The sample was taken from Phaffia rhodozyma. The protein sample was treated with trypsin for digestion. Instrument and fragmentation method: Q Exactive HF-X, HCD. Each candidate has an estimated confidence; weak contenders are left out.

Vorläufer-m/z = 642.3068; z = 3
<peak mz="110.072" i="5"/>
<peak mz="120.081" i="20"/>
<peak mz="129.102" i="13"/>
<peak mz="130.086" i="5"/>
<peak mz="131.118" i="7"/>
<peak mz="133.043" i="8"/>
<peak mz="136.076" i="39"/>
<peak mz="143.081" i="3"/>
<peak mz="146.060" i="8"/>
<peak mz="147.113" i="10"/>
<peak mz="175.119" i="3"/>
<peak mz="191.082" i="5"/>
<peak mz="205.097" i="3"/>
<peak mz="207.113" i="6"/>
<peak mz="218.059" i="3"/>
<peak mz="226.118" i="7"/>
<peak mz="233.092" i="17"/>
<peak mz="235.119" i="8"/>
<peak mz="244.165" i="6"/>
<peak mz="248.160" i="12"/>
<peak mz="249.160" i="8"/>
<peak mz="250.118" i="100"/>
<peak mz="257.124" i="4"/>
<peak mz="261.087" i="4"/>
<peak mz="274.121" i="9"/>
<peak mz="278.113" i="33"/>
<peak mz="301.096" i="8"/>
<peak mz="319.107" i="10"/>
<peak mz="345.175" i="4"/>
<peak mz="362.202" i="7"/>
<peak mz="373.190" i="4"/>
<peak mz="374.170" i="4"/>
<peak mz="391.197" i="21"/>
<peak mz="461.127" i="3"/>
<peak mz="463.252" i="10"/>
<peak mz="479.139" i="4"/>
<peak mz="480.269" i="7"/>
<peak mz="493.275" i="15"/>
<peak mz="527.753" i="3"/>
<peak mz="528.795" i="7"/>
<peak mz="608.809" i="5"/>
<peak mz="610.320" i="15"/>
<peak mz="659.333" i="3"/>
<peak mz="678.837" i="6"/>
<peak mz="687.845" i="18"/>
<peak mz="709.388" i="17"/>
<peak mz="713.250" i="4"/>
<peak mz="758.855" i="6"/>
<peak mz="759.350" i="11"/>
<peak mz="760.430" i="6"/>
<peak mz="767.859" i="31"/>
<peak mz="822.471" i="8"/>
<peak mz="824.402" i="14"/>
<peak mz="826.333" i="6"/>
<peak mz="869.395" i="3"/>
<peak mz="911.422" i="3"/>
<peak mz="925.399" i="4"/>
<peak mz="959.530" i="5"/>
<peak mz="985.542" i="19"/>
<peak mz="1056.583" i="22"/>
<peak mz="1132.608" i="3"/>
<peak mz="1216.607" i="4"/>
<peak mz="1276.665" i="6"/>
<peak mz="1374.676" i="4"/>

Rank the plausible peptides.
NYLC(+57.02)GTC(+57.02)PHIVFTNTK
Probability correct: 99%

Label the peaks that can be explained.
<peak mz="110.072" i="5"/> [Imm-H]
<peak mz="120.081" i="20"/> [Imm-F]
<peak mz="129.102" i="13"/> [y1-H2O+]
<peak mz="130.086" i="5"/> [y1-NH3+]
<peak mz="131.118" i="7"/> [none]
<peak mz="133.043" i="8"/> [Imm-C(cam)]
<peak mz="136.076" i="39"/> [Imm-Y]
<peak mz="143.081" i="3"/> [none]
<peak mz="146.060" i="8"/> [none]
<peak mz="147.113" i="10"/> [y1+]
<peak mz="175.119" i="3"/> [none]
<peak mz="191.082" i="5"/> [none]
<peak mz="205.097" i="3"/> [none]
<peak mz="207.113" i="6"/> [none]
<peak mz="218.059" i="3"/> [internal-C(+57.02)G]
<peak mz="226.118" i="7"/> [none]
<peak mz="233.092" i="17"/> [none]
<peak mz="235.119" i="8"/> [internal-PH]
<peak mz="244.165" i="6"/> [none]
<peak mz="248.160" i="12"/> [y2+]
<peak mz="249.160" i="8"/> [none]
<peak mz="250.118" i="100"/> [a2+]
<peak mz="257.124" i="4"/> [none]
<peak mz="261.087" i="4"/> [b2-NH3+]
<peak mz="274.121" i="9"/> [internal-LC(+57.02)]
<peak mz="278.113" i="33"/> [b2+]
<peak mz="301.096" i="8"/> [internal-C(+57.02)GT-H2O]
<peak mz="319.107" i="10"/> [internal-C(+57.02)GT]
<peak mz="345.175" i="4"/> [y3-NH3+]
<peak mz="362.202" i="7"/> [y3+]
<peak mz="373.190" i="4"/> [b3-H2O+]
<peak mz="374.170" i="4"/> [b3-NH3+]
<peak mz="391.197" i="21"/> [b3+]
<peak mz="461.127" i="3"/> [none]
<peak mz="463.252" i="10"/> [y4+]
<peak mz="479.139" i="4"/> [internal-C(+57.02)GTC(+57.02)]
<peak mz="480.269" i="7"/> [y8++]
<peak mz="493.275" i="15"/> [none]
<peak mz="527.753" i="3"/> [none]
<peak mz="528.795" i="7"/> [y9++]
<peak mz="608.809" i="5"/> [y10++]
<peak mz="610.320" i="15"/> [y5+]
<peak mz="659.333" i="3"/> [y11++]
<peak mz="678.837" i="6"/> [y12-H2O++]
<peak mz="687.845" i="18"/> [y12++]
<peak mz="709.388" i="17"/> [y6+]
<peak mz="713.250" i="4"/> [none]
<peak mz="758.855" i="6"/> [y13-H2O++]
<peak mz="759.350" i="11"/> [y13-NH3++]
<peak mz="760.430" i="6"/> [none]
<peak mz="767.859" i="31"/> [y13++]
<peak mz="822.471" i="8"/> [y7+]
<peak mz="824.402" i="14"/> [y14++]
<peak mz="826.333" i="6"/> [none]
<peak mz="869.395" i="3"/> [none]
<peak mz="911.422" i="3"/> [none]
<peak mz="925.399" i="4"/> [none]
<peak mz="959.530" i="5"/> [y8+]
<peak mz="985.542" i="19"/> [none]
<peak mz="1056.583" i="22"/> [y9+]
<peak mz="1132.608" i="3"/> [none]
<peak mz="1216.607" i="4"/> [y10+]
<peak mz="1276.665" i="6"/> [none]
<peak mz="1374.676" i="4"/> [y12+]

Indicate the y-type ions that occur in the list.
y1, y2, y3, y4, y5, y6, y7, y8, y9, y10, y11, y12, y13 and y14.

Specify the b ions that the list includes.
b2 and b3.